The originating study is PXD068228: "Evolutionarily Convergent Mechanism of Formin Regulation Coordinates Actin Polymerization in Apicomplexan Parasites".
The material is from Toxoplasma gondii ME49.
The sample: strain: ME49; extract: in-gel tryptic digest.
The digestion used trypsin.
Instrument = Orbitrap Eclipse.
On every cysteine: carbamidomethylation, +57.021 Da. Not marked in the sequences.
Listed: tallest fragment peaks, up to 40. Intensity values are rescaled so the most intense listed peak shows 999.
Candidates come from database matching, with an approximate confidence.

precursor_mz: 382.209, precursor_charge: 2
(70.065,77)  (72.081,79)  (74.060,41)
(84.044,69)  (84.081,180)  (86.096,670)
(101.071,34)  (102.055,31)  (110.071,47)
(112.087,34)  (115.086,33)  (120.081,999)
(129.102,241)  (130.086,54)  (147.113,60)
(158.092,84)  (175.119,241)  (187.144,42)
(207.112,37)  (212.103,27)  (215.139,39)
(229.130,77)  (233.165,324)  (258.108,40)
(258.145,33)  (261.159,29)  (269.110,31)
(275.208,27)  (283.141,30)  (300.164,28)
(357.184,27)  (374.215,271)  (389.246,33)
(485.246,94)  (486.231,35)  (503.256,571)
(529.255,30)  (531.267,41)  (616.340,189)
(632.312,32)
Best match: FLGGQNK 0.95
Modified residues: none
Chemical formula: C34H54N10O10
Intensity explained: 71%
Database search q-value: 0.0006
Protein: Multiprotein bridging factor type 1 family transcriptional co-activator, putative (TGME49_278530, A0A125YYC3)
Taxon: Toxoplasma gondii
Order taken from the database: G3-Q5
Peak labels: 147.113 [y1 +K] | 616.340 [y6] | 261.159 [b2 +FL] | 503.256 [b5 +GGQ] | 129.102 [y1-H2O] | 130.086 [y1-NH3] | 300.164 [y6-NH3^2] | 485.246 [b5-H2O] | 486.231 [b5-NH3] | 233.165 [a2] | 84.044 [immonium Q-NH3] | 84.081 [immonium K-NH3] | 86.096 [immonium L/I] | 101.071 [immonium Q] | 120.081 [immonium F]